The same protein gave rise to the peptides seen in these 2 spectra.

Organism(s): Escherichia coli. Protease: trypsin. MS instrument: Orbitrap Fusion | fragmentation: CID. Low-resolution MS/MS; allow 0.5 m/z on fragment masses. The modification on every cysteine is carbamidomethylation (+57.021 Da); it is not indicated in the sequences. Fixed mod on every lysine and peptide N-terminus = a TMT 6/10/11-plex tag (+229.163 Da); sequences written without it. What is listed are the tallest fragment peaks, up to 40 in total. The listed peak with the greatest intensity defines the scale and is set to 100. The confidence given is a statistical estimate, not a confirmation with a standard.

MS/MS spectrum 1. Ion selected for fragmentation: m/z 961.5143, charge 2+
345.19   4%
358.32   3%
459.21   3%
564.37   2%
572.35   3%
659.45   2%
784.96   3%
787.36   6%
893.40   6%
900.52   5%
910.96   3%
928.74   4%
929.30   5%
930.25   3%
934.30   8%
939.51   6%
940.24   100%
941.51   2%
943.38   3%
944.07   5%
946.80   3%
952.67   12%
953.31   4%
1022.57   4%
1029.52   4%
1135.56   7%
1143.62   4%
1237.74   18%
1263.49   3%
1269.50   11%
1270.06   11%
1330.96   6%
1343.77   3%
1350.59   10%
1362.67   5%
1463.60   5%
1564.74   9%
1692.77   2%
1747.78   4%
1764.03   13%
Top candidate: QTLSQLENSGAFIER
ID confidence: near certain, 99%
Runners-up: none in contention
Fragment annotation: 952.67 = prec-H2O++ | 1269.50 = b10-H2O+ | 1350.59 = y12+ | 1564.74 = y14+ | 1135.56 = y10+ | 893.40 = y8+ | 787.36 = b5+ | 1463.60 = y13+ | 900.52 = b6+ | 1022.57 = y9+ | 1029.52 = b7+ | 1747.78 = b14+ | 1143.62 = b8+ | 572.35 = b3+ | 1263.49 = y11+ | 358.32 = b1+ | 459.21 = b2+ | 564.37 = y4+ | 659.45 = b4+

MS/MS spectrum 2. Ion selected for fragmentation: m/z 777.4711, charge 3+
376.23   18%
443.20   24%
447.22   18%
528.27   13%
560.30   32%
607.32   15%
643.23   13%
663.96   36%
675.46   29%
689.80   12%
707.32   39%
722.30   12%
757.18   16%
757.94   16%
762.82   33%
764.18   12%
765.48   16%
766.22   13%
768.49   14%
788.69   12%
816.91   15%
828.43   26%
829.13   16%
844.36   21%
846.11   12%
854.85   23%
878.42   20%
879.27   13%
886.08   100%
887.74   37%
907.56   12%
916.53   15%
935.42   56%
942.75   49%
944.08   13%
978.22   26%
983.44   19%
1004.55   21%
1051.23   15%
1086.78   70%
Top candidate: PLKEETGISELDIAK
ID confidence: near certain, 99%
Runners-up: none in contention
Fragment annotation: 886.08 = b12++ | 942.75 = b13++ | 707.32 = b9++ | 663.96 = b8++ | 762.82 = b10-H2O++ | 560.30 = y3+ | 675.46 = y4+ | 978.22 = b14++ | 828.43 = b11++ | 1004.55 = y7+ | 447.22 = y2+ | 376.23 = y1+ | 607.32 = b7++ | 528.27 = b5++ | 788.69 = y5+

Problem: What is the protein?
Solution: Glycine dehydrogenase (decarboxylating) (gcvP, Q8XD33).

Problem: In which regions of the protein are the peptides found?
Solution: QTLSQLENSGAFIER (3-17), PLKEETGISELDIAK (821-835).

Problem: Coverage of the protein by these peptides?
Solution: The protein has 957 residues and they cover 30 of them (3%).